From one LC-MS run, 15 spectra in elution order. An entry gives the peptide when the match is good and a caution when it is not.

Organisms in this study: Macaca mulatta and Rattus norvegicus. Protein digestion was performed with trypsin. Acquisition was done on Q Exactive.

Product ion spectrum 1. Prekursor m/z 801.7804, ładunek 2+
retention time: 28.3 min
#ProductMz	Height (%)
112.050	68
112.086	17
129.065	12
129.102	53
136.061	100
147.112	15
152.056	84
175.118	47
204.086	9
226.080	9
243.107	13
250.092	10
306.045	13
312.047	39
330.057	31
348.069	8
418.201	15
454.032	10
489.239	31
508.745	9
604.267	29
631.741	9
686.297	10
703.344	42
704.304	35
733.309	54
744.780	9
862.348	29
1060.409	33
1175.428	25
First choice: AGNSDS[Phospho]EEEDANER
Confidence: 0.99
Runners-up: n/a
Measured neutral mass: 1601.546 Da
Fragment matches: R-NH3 immonium 112.086; b2 129.065; y1 175.118; b3-NH3 226.080; b3 243.107; y3 418.201; y4 489.239; y5 604.267; y11-H3PO4^2+ 631.741; y6 733.309; y7 862.348; y9-H3PO4 1060.409; y10-H3PO4 1175.428

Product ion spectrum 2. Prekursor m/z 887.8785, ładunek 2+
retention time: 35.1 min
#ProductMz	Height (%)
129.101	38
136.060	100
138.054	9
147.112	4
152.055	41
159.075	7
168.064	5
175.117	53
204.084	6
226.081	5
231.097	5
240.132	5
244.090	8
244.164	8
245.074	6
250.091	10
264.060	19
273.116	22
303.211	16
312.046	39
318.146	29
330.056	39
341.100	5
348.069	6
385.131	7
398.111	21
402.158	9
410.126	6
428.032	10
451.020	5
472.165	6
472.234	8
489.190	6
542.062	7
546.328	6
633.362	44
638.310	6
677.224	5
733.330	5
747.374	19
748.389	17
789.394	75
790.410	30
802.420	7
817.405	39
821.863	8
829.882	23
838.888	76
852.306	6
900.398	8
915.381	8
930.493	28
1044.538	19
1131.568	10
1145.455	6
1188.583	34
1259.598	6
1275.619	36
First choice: TGNESGSNLS[Phospho]DSGSVKR
Confidence: 0.90
Runners-up: n/a
Measured neutral mass: 1773.742 Da
Fragment matches: b2 159.075; y1 175.117; int NE-H2O 226.081; int NE 244.090; b3 273.116; y2 303.211; b4-NH3 385.131; b4 402.158; b5-NH3 472.165; b5 489.190; y5 546.328; y6 633.362; y13-H3PO4^2+ 638.310; y7 748.389; y8-H3PO4 817.405; parent-H3PO4^2+ 838.888; y8 915.381; y9-H3PO4 930.493; y10-H3PO4 1044.538; y11-H3PO4 1131.568; y12-H3PO4 1188.583; y13-H3PO4 1275.619

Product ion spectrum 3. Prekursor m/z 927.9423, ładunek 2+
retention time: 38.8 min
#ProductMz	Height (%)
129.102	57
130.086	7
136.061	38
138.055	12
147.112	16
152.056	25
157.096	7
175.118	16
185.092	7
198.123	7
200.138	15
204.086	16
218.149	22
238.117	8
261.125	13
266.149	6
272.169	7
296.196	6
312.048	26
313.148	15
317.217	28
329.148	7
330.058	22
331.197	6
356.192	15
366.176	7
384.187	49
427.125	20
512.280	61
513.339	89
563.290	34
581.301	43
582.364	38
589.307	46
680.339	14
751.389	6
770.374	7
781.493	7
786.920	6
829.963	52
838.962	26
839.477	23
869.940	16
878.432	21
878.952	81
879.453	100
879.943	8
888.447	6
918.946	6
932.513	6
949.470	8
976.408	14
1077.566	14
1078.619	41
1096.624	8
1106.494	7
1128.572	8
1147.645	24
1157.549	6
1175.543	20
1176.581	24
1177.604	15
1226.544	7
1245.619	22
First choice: SPAGAKS[Phospho]PAEAKS[Phospho]PVVAK
Confidence: 0.99
Runners-up: n/a
Measured neutral mass: 1853.870 Da
Fragment matches: y1-H2O 129.102; y1-NH3 130.086; y1 147.112; a2 157.096; b2 185.092; y2-H2O 200.138; y2 218.149; b3-H2O 238.117; int PVV 296.196; b4 313.148; y3 317.217; a5 356.192; b5-H2O 366.176; b5 384.187; b6 512.280; y5 513.339; b7-H3PO4 581.301; y6-H3PO4 582.364; y6 680.339; y15-H3PO4^2+ 751.389; b16-H3PO4^2+ 770.374; y8-H3PO4 781.493; y16-H3PO4^2+ 786.920; b10-H3PO4 878.432; parent-H3PO4^2+ 878.952; parent-H3PO4^2+ iso1 879.453; parent-H2O^2+ 918.946; b11-H3PO4 949.470; b10 976.408; b12-H3PO4 1077.566; y11-H3PO4 1078.619; b12-H2O 1157.549; b12 1175.543; y11 1176.581; y12-H3PO4 1245.619

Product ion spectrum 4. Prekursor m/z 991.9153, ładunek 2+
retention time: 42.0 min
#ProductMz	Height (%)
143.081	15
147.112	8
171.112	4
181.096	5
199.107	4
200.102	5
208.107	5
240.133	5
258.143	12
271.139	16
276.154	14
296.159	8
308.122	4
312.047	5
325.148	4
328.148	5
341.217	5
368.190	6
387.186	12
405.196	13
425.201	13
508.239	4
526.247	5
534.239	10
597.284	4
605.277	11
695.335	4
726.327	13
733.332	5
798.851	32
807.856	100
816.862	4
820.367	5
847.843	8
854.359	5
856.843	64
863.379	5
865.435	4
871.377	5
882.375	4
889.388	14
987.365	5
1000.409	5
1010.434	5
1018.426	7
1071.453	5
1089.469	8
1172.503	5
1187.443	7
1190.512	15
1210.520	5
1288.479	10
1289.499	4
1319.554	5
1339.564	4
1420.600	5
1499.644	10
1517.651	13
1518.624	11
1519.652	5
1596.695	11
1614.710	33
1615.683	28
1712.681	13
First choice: AAQPPTETAES[Phospho]SQAEEEK
Confidence: 0.90
Runners-up: AAQPPTETAESS[Phospho]QAEEEK [0.10]
Measured neutral mass: 1981.816 Da
Fragment matches (first sequence): b2 143.081; y1 147.112; int PT-CO 171.112; int PT-H2O 181.096; int PT 199.107; int AQ 200.102; y2-H2O 258.143; b3 271.139; y2 276.154; int PPT 296.159; int PTE 328.148; b4 368.190; y3-H2O 387.186; y3 405.196; int PPTE 425.201; int PPTET 526.247; y4 534.239; int PPTETA 597.284; y5 605.277; b7 695.335; y6 733.332; y15-H3PO4^2+ 807.856; y7 820.367; y15-H2O^2+ 847.843; y15^2+ 856.843; y8-H3PO4 889.388; y8 987.365; y9-H3PO4 1018.426; y10-H3PO4 1089.469; y10 1187.443; y11-H3PO4 1190.512; y11 1288.479; y12-H3PO4 1319.554; y13-H3PO4 1420.600; y14-H3PO4 1517.651; y15-H3PO4 1614.710; y15 1712.681

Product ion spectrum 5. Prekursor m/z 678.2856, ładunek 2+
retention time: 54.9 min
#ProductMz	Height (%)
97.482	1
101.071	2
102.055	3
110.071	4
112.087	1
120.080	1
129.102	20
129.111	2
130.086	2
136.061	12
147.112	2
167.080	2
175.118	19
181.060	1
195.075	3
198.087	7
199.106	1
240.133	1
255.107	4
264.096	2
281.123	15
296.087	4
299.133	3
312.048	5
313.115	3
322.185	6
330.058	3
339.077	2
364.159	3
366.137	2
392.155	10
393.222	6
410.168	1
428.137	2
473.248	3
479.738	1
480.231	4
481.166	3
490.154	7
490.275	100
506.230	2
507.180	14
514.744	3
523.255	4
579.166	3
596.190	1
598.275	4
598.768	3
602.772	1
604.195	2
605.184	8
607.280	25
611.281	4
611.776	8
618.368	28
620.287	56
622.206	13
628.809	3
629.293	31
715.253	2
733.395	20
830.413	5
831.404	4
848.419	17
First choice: [Gln->pyro-Glu]-QTS[Phospho]QDDKPAFR
Confidence: 0.70
Runners-up: [Gln->pyro-Glu]-QT[Phospho]SQDDKPAFR [0.30]
Measured neutral mass: 1354.557 Da
Fragment matches (first sequence): Q immonium 101.071; R-NH3 immonium 112.087; F immonium 120.080; y1 175.118; b2-H2O 195.075; y2 322.185; y3 393.222; b4-H3PO4 410.168; y4-NH3 473.248; y8-H2O^2+ 479.738; y8-NH3^2+ 480.231; y4 490.275; y9-H3PO4^2+ 523.255; y5 618.368; parent-H3PO4^2+ 629.293; y6 733.395; y7-H2O 830.413; y7 848.419

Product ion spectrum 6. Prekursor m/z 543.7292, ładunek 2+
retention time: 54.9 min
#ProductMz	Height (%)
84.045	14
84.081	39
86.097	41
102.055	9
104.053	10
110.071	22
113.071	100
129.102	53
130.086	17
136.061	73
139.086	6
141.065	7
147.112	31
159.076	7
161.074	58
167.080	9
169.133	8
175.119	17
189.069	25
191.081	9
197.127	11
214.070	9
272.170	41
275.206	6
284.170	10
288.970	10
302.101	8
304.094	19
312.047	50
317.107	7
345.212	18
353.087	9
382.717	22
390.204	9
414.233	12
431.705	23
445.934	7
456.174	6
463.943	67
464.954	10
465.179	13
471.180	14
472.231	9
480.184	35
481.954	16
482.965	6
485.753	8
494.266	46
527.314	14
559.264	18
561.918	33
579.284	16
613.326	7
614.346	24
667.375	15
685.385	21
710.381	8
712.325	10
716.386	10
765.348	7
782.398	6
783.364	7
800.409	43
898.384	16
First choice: GMDASLS[Phospho]PTK
Confidence: 0.98
Runners-up: n/a
Measured neutral mass: 1085.444 Da
Fragment matches: K-NH3 immonium 84.081; L/I immonium 86.097; M immonium 104.053; y1-H2O 129.102; y1-NH3 130.086; y1 147.112; a2 161.074; b2 189.069; b3 304.094; y3 345.212; y4-H3PO4 414.233; y5-H3PO4 527.314; y6-H3PO4 614.346; y7-H3PO4 685.385; y6 712.325; y7-H2O 765.348; y7 783.364; y8-H3PO4 800.409; y8 898.384

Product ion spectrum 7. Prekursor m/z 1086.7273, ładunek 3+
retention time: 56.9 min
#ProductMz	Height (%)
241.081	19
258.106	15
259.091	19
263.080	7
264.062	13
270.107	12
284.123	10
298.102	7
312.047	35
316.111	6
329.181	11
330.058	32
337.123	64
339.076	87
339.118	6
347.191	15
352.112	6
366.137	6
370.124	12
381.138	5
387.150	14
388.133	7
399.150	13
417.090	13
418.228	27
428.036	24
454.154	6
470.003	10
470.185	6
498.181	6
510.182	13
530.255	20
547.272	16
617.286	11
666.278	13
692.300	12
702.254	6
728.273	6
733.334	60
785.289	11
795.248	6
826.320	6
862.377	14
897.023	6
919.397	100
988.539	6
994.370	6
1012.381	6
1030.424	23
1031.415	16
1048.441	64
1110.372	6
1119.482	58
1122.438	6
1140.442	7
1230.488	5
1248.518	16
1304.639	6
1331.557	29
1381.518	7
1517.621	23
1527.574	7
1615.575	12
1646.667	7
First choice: EGSS[Phospho]EKDEGEQEEEGET[Phospho]EAEGEGEEAEAK
Confidence: 0.45
Runners-up: EGS[Phospho]SEKDEGEQEEEGET[Phospho]EAEGEGEEAEAK [0.35]; EGS[Phospho]S[Phospho]EKDEGEQEEEGETEAEGEGEEAEAK [0.05]
Measured neutral mass: 3257.160 Da
Fragment matches (first sequence): int EE-H2O 241.081; int EQ 258.106; int EE 259.091; int EGE-H2O 298.102; int EGE 316.111; y3-H2O 329.181; y3 347.191; int EEE-H2O 370.124; int EQE 387.150; int EEE 388.133; y4 418.228; y5 547.272; y13-H3PO4^2+ 666.278; y7 733.334; b7-H2O 795.248; y8 862.377; y9 919.397; y10-H2O 1030.424; y10-NH3 1031.415; y10 1048.441; y11 1119.482; y12 1248.518; y13-H3PO4 1331.557; y15-H3PO4 1517.621; y16-H3PO4 1646.667

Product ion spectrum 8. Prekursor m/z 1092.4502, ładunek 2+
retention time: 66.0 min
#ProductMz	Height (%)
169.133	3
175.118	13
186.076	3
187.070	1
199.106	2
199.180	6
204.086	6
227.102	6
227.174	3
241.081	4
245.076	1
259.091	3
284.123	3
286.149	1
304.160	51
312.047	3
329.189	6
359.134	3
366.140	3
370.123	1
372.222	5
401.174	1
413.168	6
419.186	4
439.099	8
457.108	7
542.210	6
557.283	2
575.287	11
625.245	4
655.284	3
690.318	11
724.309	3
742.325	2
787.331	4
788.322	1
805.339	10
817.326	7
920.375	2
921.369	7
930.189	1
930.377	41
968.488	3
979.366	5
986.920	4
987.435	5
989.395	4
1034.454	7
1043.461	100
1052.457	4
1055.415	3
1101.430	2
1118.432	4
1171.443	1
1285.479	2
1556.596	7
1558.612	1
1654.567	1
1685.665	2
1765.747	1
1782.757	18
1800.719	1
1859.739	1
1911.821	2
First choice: LLPEGEETVES[Phospho]DDDRDER
Confidence: 0.98
Runners-up: n/a
Measured neutral mass: 2182.886 Da
Fragment matches: y1 175.118; int EG 187.070; int PE-CO 199.106; a2 199.180; int PE 227.102; b2 227.174; int EE-H2O 241.081; int DE 245.076; int EE 259.091; int PEG 284.123; y2-H2O 286.149; y2 304.160; y3-H2O 401.174; int PEGE 413.168; y3 419.186; int PEGEE 542.210; y4 575.287; y5 690.318; y6-H2O 787.331; y6 805.339; y14-H3PO4^2+ 817.326; y7 920.375; y16-H3PO4^2+ 930.377; b9 968.488; y16^2+ 979.366; y17-H3PO4^2+ 986.920; y8-H3PO4 989.395; parent-H3PO4^2+ 1043.461; y9-H3PO4 1118.432; b16-H3PO4 1782.757; y16-H3PO4 1859.739

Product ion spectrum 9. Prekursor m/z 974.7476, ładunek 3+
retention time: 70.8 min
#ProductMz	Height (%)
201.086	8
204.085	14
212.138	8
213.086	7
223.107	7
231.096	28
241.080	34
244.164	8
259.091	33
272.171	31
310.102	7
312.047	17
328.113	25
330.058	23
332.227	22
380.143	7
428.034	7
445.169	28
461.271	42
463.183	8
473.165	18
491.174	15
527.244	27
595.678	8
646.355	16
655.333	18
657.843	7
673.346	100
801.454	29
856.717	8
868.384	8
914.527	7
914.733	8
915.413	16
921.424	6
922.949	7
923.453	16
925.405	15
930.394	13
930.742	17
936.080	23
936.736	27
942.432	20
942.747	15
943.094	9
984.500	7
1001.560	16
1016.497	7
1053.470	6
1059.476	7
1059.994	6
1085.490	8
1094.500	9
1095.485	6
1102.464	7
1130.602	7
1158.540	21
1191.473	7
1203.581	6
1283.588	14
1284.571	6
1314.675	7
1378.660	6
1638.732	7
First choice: EESYES[Phospho]SGEHESLTM[Oxidation]ESLKPDEGKK
Confidence: 0.40
Runners-up: EESYESS[Phospho]GEHESLTM[Oxidation]ESLKPDEGKK [0.35]; EES[Phospho]YESSGEHESLTM[Oxidation]ESLKPDEGKK [0.10]; another sequence or form [0.15]
Measured neutral mass: 2921.221 Da
Fragment matches (first sequence): int PD 213.086; a2 231.096; b2-H2O 241.080; b2 259.091; b3-H2O 328.113; y3 332.227; int ESY 380.143; y4 461.271; b4-H2O 491.174; int PDEGK 527.244; y6-H2O 655.333; y6 673.346; y7 801.454; y8 914.527; y16^2+ 922.949; y9 1001.560; y10 1130.602; y21-H3PO4^2+ 1158.540; y23-H3PO4^2+ 1283.588

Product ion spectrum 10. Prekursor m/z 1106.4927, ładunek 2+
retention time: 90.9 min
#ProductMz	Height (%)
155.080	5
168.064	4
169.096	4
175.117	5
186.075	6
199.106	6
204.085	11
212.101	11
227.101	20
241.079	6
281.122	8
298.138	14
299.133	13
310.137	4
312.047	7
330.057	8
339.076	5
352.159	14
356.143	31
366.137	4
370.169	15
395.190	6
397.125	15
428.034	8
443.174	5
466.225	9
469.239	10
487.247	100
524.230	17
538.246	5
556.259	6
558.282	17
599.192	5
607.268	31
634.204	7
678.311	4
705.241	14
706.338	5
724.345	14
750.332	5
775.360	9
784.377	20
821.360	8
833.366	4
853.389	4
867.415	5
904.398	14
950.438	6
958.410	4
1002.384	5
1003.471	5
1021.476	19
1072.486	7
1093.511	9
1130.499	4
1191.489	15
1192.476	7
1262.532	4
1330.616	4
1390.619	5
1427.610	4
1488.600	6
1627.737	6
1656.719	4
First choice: LSPEEPAPEAPET[Phospho]PEAPGGSAV
Confidence: 0.90
Runners-up: n/a
Measured neutral mass: 2210.971 Da
Fragment matches: int PGG 212.101; int EPA 298.138; int PGGS 299.133; int PEE 356.143; int PGGSA 370.169; int EPAP 395.190; int SPEE 443.174; int PAPEA 466.225; y6-H2O 469.239; y6 487.247; int PEEPA 524.230; b5-H2O 538.246; b5 556.259; y7 558.282; int PET[Phospho]PE 634.204; int PEAPET[Phospho] 705.241; b7-H2O 706.338; b7 724.345; y9 784.377; y10-H3PO4 867.415; b9 950.438; b10-H2O 1003.471; b10 1021.476; y12-H3PO4 1093.511; y12 1191.489; y13 1262.532; b13-H3PO4 1330.616; y15-H3PO4 1390.619; y15 1488.600; b16-H3PO4 1627.737; y17 1656.719

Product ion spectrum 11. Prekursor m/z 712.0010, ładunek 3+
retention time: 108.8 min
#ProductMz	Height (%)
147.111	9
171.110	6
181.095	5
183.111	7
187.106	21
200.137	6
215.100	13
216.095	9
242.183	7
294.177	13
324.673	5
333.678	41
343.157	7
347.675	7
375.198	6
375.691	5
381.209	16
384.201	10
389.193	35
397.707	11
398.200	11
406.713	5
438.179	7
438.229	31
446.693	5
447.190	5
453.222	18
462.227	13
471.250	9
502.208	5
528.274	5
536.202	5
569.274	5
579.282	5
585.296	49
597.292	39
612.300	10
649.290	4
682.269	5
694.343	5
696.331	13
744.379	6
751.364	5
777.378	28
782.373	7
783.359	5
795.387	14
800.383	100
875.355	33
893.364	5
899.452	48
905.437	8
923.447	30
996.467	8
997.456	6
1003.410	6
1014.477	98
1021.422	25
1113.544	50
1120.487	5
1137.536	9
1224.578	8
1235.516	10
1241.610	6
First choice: KLGGDGS[Phospho]PTQVDVSQFGSFK
Confidence: 0.99
Runners-up: n/a
Measured neutral mass: 2132.981 Da
Fragment matches: y1 147.111; int LG 171.110; int VS 187.106; int VD 215.100; int SQ 216.095; b2 242.183; y2 294.177; int QVD 343.157; b8-H3PO4^2+ 347.675; y3 381.209; b9-H3PO4^2+ 398.200; b9-H2O^2+ 438.179; y4 438.229; b9^2+ 447.190; b10-H3PO4^2+ 462.227; b5 471.250; b10-H2O^2+ 502.208; b6 528.274; b12-H3PO4^2+ 569.274; y5 585.296; b7-H3PO4 597.292; y11-H2O^2+ 612.300; b8-H3PO4 694.343; y6-NH3 696.331; y7-H2O 782.373; y7-NH3 783.359; b9-H3PO4 795.387; y7 800.383; b9-H2O 875.355; b9 893.364; y8 899.452; b10-H3PO4 923.447; y9-H2O 996.467; y9-NH3 997.456; b10-H2O 1003.410; y9 1014.477; b10 1021.422; y10 1113.544; b11 1120.487; b12-H3PO4 1137.536; y11-NH3 1224.578; b12 1235.516; y11 1241.610

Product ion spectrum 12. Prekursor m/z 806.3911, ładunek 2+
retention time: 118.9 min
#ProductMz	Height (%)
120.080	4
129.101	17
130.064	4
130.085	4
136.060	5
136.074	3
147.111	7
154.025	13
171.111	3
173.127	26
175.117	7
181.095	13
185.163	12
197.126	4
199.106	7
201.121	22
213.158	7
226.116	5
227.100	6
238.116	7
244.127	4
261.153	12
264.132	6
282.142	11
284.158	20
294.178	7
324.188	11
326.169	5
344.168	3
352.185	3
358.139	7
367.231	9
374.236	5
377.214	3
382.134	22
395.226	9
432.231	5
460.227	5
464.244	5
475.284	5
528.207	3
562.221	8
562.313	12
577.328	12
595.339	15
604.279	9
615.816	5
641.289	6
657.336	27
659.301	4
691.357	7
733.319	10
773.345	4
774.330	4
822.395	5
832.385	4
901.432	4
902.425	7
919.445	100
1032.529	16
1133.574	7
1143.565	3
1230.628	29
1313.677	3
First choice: SLT[Phospho]PTLPMESTLNK
Confidence: 0.99
Runners-up: n/a
Measured neutral mass: 1610.768 Da
Fragment matches: y1-H2O 129.101; y1-NH3 130.085; y1 147.111; int PT-CO 171.111; a2 173.127; int PT-H2O 181.095; int PT 199.106; b2 201.121; y2-NH3 244.127; y2 261.153; b3-H3PO4 284.158; int PME 358.139; y3 374.236; b3 382.134; y8^2+ 460.227; y4 475.284; b5-H2O 562.221; y5 562.313; b6-H3PO4 595.339; y11^2+ 615.816; y12-H3PO4^2+ 657.336; int PMESTL 659.301; y6 691.357; y7 822.395; y8-H2O 901.432; y8-NH3 902.425; y8 919.445; y9 1032.529; y10 1133.574; y11 1230.628

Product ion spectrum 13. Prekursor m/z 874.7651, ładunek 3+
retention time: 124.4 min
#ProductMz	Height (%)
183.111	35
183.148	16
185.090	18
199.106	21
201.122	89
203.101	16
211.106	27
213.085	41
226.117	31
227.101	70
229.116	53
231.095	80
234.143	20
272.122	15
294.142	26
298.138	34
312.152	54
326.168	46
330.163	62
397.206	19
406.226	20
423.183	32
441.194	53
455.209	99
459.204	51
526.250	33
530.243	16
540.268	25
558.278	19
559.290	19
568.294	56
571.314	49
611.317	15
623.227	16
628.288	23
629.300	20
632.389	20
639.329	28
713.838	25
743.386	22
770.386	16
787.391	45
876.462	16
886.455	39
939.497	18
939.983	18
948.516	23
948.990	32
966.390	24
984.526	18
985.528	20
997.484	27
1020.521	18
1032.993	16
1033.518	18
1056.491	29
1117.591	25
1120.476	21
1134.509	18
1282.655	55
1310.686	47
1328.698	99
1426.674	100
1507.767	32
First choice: EVTEVAPEVEIPSS[Phospho]AKEDLLTASK
Confidence: 0.65
Runners-up: EVTEVAPEVEIPS[Phospho]SAKEDLLTASK [0.25]
Measured neutral mass: 2621.273 Da
Fragment matches (first sequence): a2 201.122; b2-H2O 211.106; b2 229.116; y2 234.143; int APE 298.138; b3-H2O 312.152; int PEV 326.168; b3 330.163; int EVAP 397.206; y4 406.226; b4-H2O 441.194; int PEVE 455.209; b4 459.204; b5-H2O 540.268; b5 558.278; int PEVEI 568.294; b6 629.300; y6 632.389; y13^2+ 713.838; y14^2+ 770.386; y8 876.462; y18^2+ 997.484; y19^2+ 1032.993; y13-H3PO4 1328.698; y13 1426.674

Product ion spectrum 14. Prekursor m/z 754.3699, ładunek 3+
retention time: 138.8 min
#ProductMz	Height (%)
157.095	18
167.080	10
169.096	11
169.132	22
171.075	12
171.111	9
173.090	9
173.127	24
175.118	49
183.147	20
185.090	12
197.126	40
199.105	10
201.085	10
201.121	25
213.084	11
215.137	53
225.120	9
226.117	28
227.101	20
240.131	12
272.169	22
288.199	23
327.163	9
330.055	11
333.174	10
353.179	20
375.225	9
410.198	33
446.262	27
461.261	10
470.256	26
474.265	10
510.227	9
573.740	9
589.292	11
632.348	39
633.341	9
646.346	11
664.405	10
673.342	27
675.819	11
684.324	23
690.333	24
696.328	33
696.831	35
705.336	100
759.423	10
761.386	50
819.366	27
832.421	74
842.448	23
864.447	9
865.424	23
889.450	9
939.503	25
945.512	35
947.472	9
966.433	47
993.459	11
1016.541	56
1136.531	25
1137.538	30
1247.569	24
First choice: SKPAPES[Phospho]PSNAVALAEWASIR
Confidence: 0.60
Runners-up: S[Phospho]KPAPESPSNAVALAEWASIR [0.15]; SKPAPESPS[Phospho]NAVALAEWASIR [0.10]
Measured neutral mass: 2260.088 Da
Fragment matches (first sequence): b3^2+ 157.095; y1 175.118; b2-NH3 199.105; y2 288.199; y3 375.225; y4 446.262; b11^2+ 573.740; y5 632.348; y6 761.386; y7 832.421; y8 945.512; y18-NH3^2+ 966.433; y9 1016.541

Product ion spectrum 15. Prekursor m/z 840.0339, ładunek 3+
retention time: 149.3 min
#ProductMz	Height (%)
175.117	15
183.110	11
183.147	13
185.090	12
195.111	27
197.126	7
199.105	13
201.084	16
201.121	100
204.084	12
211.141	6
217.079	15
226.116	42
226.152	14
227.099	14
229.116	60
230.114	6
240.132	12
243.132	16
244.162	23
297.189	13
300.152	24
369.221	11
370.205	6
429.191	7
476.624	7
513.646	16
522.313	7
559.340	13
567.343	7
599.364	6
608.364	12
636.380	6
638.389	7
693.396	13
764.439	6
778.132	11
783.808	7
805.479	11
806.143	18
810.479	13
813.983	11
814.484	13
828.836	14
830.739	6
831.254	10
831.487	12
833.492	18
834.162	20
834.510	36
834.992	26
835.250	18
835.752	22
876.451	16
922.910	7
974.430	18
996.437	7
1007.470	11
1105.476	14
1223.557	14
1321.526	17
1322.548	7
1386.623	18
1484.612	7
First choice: DLAEFSELEYSEMGSSFKGS[Phospho]PK
Confidence: 0.80
Runners-up: another sequence or form [0.20]
Measured neutral mass: 2517.080 Da
Fragment matches: a2 201.121; y2-H2O 226.152; b2 229.116; y2 244.162; b3 300.152; y4-H3PO4 370.205; b4 429.191; y9-H3PO4 876.451; y17-H3PO4^2+ 922.910; y9 974.430; y18-H3PO4^2+ 996.437; y10-H3PO4 1007.470; y10 1105.476; y12-H3PO4 1223.557; y12 1321.526; y13-H3PO4 1386.623; y13 1484.612